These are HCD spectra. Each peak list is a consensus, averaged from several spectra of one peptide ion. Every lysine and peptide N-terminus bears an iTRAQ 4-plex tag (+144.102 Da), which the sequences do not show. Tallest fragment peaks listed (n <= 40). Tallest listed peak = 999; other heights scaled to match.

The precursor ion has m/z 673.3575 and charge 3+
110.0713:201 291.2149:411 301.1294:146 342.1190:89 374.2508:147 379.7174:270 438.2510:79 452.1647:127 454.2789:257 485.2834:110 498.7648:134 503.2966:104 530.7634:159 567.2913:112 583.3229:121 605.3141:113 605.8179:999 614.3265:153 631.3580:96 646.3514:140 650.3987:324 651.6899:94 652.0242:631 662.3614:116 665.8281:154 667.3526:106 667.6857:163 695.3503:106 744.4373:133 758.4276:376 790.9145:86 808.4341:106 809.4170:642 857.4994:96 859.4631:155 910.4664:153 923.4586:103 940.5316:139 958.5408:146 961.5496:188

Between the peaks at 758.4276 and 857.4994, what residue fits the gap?
The separation is 99.0718, consistent with valine (V) at residue mass 99.0684.

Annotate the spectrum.
* 291.2149 = y1
* 438.2510 = y2
* 567.2913 = y3
* 695.3503 = y4
* 808.4341 = y5
* 923.4586 = y6
* 530.7634 = y7(2+)
* 758.4276 = b6
* 379.7174 = b6(2+)
* 857.4994 = b7
* 958.5408 = b8
* 605.8179 = b10(2+)
* 662.3614 = b11(2+)
* 790.9145 = b13(2+)
* 374.2508 = y2-CH4SO
* 503.2966 = y3-CH4SO
* 631.3580 = y4-CH4SO
* 744.4373 = y5-CH4SO
* 859.4631 = y6-CH4SO
* 498.7648 = y7-CH4SO(2+)
* 940.5316 = b8-H2O
* 652.0242 = precursor-CH4SO(3+)
* 667.3526 = precursor-H2O(3+)
* 667.6857 = precursor-NH3(3+)
* 110.0713 = imm. H

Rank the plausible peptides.
LRGTADVTHDLQEM[Oxidation]K, almost certain

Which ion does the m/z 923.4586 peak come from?
Assignment for m/z 923.4586: y6, i.e. the last 6 residues (DLQEMK), charge 1+.

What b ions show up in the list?
b6, b7, b8, b10, b11 and b13.

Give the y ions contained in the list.
y1, y2, y3, y4, y5, y6 and y7.